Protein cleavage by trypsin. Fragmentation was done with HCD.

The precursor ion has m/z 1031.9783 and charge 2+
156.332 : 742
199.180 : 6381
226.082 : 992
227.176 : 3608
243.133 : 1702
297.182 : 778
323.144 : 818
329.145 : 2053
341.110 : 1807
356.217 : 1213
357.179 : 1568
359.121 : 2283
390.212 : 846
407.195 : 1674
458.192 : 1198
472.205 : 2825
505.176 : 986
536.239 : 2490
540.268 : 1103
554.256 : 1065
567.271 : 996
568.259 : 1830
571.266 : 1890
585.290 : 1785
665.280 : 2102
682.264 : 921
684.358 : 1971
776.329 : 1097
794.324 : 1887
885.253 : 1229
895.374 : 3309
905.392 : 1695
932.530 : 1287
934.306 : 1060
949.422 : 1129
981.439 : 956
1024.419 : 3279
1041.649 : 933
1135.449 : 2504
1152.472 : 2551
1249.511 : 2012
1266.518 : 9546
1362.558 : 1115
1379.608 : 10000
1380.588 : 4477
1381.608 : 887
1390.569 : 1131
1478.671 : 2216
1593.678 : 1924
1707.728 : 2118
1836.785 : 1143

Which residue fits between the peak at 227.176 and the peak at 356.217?
With a residue mass of 129.043, glutamate (E) matches the gap of 129.041.

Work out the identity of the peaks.
y3 +MEK (407.195) | y4 +E (536.239) | y5 +E (665.280) | y6 +E (794.324) | y7 +T (895.374) | y8 +E (1024.419) | y9 +Q (1152.472) | y10 +N (1266.518) | y11 +L (1379.608) | y12 +V (1478.671) | y13 +D (1593.678) | y14 +N (1707.728) | y15 +E (1836.785) | b2 +IL (227.176) | b3 +E (356.217) | b5 +ND (585.290) | b6 +V (684.358) | y9-17 (1135.449) | y11-17 (1362.558) | b5-18 (567.271) | b5-17 (568.259) | a2 (199.180) | internal-LE (243.133) | internal-NDV (329.145) | internal-END-18 (341.110) | internal-LEN (357.179) | internal-END (359.121) | internal-ENDV (458.192) | internal-LEND (472.205)

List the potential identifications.
ILENDVLNQETEEEMEK (confidence 99%)

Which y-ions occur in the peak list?
y3, y4, y5, y6, y7, y8, y9, y10, y11, y12, y13, y14 and y15.

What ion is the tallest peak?
mz=1379.608; ion=y11; description=the last 11 residues (LNQETEEEMEK), charge 1+

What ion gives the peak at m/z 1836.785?
The m/z 1836.785 peak is y15, meaning the last 15 residues (ENDVLNQETEEEMEK), charge 1+.

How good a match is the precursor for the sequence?
The error is +0.4 ppm relative to the theoretical m/z of 1031.9779.